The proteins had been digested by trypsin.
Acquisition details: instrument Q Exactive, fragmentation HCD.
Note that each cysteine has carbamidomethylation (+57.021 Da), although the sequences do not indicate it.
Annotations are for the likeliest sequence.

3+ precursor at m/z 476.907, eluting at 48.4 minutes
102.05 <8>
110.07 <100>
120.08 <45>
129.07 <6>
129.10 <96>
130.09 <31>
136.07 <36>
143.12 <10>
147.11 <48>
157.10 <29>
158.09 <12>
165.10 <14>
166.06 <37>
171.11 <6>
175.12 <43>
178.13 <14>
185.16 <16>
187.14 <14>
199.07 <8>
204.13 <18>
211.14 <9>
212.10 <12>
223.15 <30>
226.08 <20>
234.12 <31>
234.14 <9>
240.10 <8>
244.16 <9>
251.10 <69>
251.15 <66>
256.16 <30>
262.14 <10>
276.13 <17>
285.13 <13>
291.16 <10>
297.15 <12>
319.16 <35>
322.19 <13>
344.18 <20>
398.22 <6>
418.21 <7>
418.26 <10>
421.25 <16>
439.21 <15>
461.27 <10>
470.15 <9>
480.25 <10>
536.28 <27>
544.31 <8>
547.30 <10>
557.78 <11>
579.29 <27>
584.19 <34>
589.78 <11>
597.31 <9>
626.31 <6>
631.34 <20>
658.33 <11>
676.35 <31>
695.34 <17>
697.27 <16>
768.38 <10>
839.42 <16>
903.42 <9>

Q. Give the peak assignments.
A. 147.11: y(1), 234.14: y(2), 291.16: y(3), 461.27: y(5), 695.34: y(7), 903.42: y(9), 589.78: y(11)^2, 439.21: y(12)^3, 251.15: b(2), 398.22: b(3), 597.31: b(5), 129.10: y(1)-H2O, 130.09: y(1)-NH3, 544.31: y(6)-CH4SO, 631.34: y(7)-CH4SO, 557.78: y(11)-CH4SO^2, 223.15: a(2), 110.07: Imm-H, 120.08: Imm-F

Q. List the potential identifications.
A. LHFQAHSM[Oxidation]GLGSK
Match confidence: confident